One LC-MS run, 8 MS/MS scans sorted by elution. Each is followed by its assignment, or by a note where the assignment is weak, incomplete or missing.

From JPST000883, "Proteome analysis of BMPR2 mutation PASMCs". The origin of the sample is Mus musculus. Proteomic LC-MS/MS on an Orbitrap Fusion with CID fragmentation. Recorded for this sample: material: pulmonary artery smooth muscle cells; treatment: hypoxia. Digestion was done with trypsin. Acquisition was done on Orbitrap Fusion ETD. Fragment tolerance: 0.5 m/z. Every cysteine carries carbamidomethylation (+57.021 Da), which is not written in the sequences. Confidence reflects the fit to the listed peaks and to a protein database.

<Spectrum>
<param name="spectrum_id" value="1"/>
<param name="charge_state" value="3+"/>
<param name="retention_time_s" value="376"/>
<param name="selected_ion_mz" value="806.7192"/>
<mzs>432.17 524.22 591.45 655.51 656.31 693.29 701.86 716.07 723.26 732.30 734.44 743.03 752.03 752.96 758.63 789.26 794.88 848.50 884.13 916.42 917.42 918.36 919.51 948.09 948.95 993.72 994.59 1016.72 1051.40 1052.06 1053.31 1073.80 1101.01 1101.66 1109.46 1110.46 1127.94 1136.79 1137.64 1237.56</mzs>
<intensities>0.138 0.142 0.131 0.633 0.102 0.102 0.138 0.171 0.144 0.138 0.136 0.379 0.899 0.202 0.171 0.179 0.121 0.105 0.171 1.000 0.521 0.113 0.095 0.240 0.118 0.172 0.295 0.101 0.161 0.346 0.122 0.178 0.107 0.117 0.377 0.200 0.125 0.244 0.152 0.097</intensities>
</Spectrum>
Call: GSKGGHGAASPSDKGAHPSGGADDVAK - 99%
Matched intensity: 70%; Cleavages seen: 14 of 26; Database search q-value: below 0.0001; Protein match: Cytoskeleton-associated protein 4 (Ckap4, Q8BMK4); Measured neutral mass: 2417.136 Da
Fragment ions: {"916.42": "y10", "752.03": "b17^2", "655.51": "y14^2", "917.42": "y10 isotope", "743.03": "b17-18^2", "1109.46": "b13", "1136.79": "b26^2", "948.09": "y21^2", "1110.46": "b13 isotope", "1073.80": "y24^2", "716.07": "y24^3", "884.13": "y19^2", "1051.40": "b24^2", "723.26": "b9", "524.22": "b6", "432.17": "y4", "732.30": "y8", "591.45": "y13^2", "1053.31": "y11", "1101.01": "b25^2", "848.50": "y18^2", "1016.72": "y22^2", "1237.56": "b14"}

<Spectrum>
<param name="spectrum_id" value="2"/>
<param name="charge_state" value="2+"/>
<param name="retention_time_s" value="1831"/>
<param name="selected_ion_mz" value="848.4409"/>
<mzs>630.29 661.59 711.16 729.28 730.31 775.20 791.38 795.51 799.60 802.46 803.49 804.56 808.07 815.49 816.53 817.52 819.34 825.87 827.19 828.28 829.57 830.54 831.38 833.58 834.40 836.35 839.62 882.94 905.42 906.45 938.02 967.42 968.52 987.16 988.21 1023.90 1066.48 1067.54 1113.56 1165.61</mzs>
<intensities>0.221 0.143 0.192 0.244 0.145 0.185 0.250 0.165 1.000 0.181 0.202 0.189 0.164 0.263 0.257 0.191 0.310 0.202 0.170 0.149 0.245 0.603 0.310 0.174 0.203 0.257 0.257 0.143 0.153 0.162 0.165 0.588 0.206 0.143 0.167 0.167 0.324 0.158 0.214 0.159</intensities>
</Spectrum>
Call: KMVGDVVGAQAYASTAK - 90%
Matched intensity: 26%; Cleavages seen: 4 of 16; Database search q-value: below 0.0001; Protein match: Interferon-induced transmembrane protein 2 (Ifitm2, Q99J93); Measured neutral mass: 1694.867 Da
Fragment ions: {"967.42": "y10", "1066.48": "y11", "839.62": "parent-18^2", "729.28": "b7", "630.29": "b6", "968.52": "y10 isotope", "711.16": "y7", "1165.61": "y12", "1067.54": "y11 isotope", "730.31": "b7 isotope"}

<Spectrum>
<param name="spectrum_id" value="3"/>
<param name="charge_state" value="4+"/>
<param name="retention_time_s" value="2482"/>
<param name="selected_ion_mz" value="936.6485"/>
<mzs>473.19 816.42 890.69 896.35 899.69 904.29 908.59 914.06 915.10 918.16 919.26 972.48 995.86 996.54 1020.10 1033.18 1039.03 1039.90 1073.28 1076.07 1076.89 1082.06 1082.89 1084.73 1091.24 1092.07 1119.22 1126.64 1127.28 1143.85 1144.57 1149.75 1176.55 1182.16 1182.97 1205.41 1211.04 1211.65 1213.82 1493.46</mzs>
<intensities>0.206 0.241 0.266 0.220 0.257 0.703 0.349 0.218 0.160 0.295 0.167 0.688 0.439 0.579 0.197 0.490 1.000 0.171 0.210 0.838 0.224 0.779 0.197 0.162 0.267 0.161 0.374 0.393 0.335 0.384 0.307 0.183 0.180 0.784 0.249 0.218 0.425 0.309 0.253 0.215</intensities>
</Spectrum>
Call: ISDGQEEADDEEEEEEEEITKTSGNPKHDPEDL - 90%
Matched intensity: 43%; Cleavages seen: 12 of 32; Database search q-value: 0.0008; Protein match: Protein canopy homolog 4 (Cnpy4, Q8BQ47); Measured neutral mass: 3742.565 Da
Fragment ions: {"1039.03": "y27^3", "1182.16": "y31^3", "1082.06": "y28^3", "972.48": "y25^3", "995.86": "y26^3", "1211.04": "y32^3", "1143.85": "y30^3", "918.16": "b16^2", "1091.24": "b29^3", "1213.82": "y21^2", "1493.46": "y26^2", "473.19": "y4", "1020.10": "y18^2", "1084.73": "y19^2"}

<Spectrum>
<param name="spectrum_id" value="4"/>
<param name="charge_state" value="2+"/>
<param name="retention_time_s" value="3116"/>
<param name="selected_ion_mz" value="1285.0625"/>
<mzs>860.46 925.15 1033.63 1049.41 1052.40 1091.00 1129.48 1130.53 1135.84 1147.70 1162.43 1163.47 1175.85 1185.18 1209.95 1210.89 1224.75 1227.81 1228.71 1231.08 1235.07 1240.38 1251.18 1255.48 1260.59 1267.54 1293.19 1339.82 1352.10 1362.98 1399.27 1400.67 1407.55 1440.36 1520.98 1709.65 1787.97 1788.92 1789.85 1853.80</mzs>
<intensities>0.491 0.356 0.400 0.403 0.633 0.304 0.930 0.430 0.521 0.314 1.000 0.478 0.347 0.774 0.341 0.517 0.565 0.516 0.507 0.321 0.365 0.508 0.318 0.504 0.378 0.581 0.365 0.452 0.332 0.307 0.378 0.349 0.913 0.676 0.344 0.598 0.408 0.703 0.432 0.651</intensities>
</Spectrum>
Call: DMHGDSEYNIMFGPDICGPGTKK - 90%
Matched intensity: 34%; Cleavages seen: 5 of 22; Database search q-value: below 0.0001; Protein match: Calreticulin (Calr, P14211); Measured neutral mass: 2568.110 Da
Fragment ions: {"1162.43": "b10", "1129.48": "y11", "1407.55": "y13", "1440.36": "b12", "1709.65": "b15", "1227.81": "y22^2", "860.46": "y8", "1163.47": "b10 isotope", "1130.53": "y11 isotope", "1049.41": "b9", "1520.98": "y14"}

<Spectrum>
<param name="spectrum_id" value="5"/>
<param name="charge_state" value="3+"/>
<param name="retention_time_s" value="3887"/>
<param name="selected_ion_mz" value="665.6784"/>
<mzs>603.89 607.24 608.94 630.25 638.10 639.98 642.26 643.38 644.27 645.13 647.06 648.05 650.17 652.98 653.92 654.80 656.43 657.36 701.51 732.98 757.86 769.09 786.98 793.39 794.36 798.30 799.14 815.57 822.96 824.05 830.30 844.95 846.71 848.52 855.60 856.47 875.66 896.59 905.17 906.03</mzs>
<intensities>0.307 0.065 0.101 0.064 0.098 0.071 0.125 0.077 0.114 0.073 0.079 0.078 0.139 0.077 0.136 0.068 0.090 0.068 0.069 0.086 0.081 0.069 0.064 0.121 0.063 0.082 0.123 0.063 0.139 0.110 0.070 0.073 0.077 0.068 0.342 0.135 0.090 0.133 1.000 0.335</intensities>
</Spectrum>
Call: SVVNMEWDKIWAFNKK - 95%
Matched intensity: 42%; Cleavages seen: 6 of 15; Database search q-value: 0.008; Protein match: Bifunctional glutamate/proline--tRNA ligase (Eprs1, Q8CGC7); Measured neutral mass: 1994.013 Da
Fragment ions: {"905.17": "y14^2", "855.60": "y13^2", "603.89": "y14^3", "642.26": "b6-18", "793.39": "y6", "732.98": "y11^2", "798.30": "y12^2", "607.24": "y5", "794.36": "y6 isotope"}

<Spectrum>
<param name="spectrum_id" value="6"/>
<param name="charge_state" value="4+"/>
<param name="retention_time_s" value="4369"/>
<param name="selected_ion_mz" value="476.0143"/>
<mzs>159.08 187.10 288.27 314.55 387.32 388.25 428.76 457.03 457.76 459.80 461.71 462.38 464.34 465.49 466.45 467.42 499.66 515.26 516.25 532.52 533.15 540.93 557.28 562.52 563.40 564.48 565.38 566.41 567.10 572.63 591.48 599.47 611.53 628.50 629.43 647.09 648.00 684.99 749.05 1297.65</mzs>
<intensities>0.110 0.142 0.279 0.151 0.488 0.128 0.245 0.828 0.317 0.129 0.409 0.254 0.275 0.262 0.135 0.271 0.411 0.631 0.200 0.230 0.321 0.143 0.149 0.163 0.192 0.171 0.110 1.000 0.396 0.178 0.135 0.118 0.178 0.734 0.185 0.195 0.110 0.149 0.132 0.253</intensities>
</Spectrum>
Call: SVGMIAGGTGITPMLQVIR - 90%
Matched intensity: 33%; Cleavages seen: 6 of 18; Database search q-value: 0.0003; Protein match: NADH-cytochrome b5 reductase 3 (Cyb5r3, Q9DCN2); Measured neutral mass: 1900.028 Da
Fragment ions: {"628.50": "y5", "515.26": "y4", "387.32": "y3", "288.27": "y2", "428.76": "y7^2", "516.25": "y4 isotope", "629.43": "y5 isotope", "611.53": "y5-17", "684.99": "b15-18^2", "187.10": "b2", "749.05": "b16-18^2", "388.25": "y3 isotope", "159.08": "a2"}

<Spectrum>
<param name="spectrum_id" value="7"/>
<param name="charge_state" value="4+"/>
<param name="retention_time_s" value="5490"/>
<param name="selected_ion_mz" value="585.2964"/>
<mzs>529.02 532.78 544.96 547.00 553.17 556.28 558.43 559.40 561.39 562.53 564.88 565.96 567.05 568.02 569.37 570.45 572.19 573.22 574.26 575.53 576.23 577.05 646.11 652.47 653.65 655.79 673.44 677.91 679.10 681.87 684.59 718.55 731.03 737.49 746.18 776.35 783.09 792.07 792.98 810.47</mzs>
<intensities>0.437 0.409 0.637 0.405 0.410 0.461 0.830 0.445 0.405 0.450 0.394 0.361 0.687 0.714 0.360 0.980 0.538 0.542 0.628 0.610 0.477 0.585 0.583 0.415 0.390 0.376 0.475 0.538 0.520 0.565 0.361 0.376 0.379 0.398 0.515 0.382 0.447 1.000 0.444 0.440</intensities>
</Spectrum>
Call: VAMQDATAQMAMLQFISSGLPK - 60%
Measured neutral mass: 2337.156 Da
Fragment ions: {"681.87": "b13^2"}

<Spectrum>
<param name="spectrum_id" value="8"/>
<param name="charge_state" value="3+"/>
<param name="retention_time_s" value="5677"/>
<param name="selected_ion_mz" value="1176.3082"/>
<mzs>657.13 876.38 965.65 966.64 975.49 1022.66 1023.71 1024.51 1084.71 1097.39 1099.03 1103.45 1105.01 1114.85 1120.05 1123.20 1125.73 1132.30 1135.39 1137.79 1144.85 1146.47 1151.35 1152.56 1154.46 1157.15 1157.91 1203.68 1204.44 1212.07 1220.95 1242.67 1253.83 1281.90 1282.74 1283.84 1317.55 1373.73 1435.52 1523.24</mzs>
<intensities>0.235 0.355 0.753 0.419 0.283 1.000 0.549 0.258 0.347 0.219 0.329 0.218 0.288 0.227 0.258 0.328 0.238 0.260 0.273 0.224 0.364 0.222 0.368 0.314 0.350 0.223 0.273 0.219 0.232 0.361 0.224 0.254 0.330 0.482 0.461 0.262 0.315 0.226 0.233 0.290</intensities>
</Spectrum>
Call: YLAPTILTDVDPNSKVMQEEIFGPILPIVSVK - 60%
Measured neutral mass: 3525.903 Da
Fragment ions: {"1022.66": "y10", "965.65": "y9", "1023.71": "y10 isotope", "1281.90": "b23^2", "966.64": "y9 isotope", "1084.71": "y30^3", "1123.20": "b20^2", "1114.85": "y20^2", "1220.95": "y22^2"}